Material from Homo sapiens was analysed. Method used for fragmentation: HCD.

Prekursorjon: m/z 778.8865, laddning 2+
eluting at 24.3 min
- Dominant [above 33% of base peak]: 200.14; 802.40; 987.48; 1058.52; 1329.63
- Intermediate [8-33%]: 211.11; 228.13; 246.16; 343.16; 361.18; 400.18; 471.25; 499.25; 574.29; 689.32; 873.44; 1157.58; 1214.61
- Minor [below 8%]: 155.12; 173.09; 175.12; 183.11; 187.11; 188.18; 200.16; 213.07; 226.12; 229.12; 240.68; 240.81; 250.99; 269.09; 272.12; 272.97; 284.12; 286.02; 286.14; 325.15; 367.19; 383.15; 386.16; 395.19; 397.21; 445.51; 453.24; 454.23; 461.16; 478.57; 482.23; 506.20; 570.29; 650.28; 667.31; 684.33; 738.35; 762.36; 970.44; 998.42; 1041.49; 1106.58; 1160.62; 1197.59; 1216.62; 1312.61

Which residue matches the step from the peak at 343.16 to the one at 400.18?
A difference of 57.02 is observed; it matches glycine (G), residue mass 57.02.

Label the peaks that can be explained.
175.12 [y1], 200.14 [a2], 211.11 [b2-NH3], 228.13 [b2], 229.12 [internal LD], 246.16 [y2], 272.12 [internal DGV], 286.14 [internal LDG], 325.15 [b3-H2O], 343.16 [b3], 361.18 [y3], 383.15 [b4-NH3], 400.18 [b4], 471.25 [a5], 482.23 [b5-NH3], 499.25 [b5], 574.29 [y5], 667.31 [b7-NH3], 684.33 [b7], 689.32 [y6], 802.40 [y7], 873.44 [y8], 987.48 [y9], 1041.49 [y10-NH3], 1058.52 [y10], 1157.58 [y11], 1214.61 [y12], 1312.61 [y13-NH3], 1329.63 [y13]

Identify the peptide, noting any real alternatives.
1) NLDGVANALDNVDAR, probability 99%

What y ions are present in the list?
y1, y2, y3, y5, y6, y7, y8, y9, y10, y11, y12 and y13.

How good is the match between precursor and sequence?
The error is -0.4 ppm relative to the theoretical m/z of 778.8868.

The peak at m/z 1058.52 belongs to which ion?
m/z 1058.52 corresponds to y10, i.e. the last 10 residues (ANALDNVDAR), charge 1+.